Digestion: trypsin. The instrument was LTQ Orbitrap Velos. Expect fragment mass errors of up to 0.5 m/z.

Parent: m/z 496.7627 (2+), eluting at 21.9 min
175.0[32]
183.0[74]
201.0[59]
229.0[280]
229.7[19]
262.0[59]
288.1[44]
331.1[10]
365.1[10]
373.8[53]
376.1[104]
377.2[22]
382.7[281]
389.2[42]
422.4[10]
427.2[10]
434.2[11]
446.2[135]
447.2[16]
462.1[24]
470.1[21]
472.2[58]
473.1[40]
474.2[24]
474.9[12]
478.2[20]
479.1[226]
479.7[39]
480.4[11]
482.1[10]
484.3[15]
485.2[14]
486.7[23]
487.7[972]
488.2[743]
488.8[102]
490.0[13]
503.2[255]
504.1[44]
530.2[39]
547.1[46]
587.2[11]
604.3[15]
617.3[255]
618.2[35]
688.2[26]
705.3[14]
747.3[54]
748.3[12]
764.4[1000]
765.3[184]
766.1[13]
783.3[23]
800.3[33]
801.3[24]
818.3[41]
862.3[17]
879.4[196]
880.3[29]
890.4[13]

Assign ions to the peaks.
175.0 (y1), 262.0 (y2), 617.3 (y5), 764.4 (y6), 382.7 (y6 2+), 229.0 (b2), 376.1 (b3), 818.3 (b7), 747.3 (y6-NH3), 800.3 (b7-H2O), 201.0 (a2), 487.7 (precursor-H2O 2+), 377.2 (b3 isotope), 618.2 (y5 isotope), 748.3 (y6-NH3 isotope), 765.3 (y6 isotope)

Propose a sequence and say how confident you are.
VEM(+15.99)LNKSR
How sure: very likely, 90%
Close rivals: none close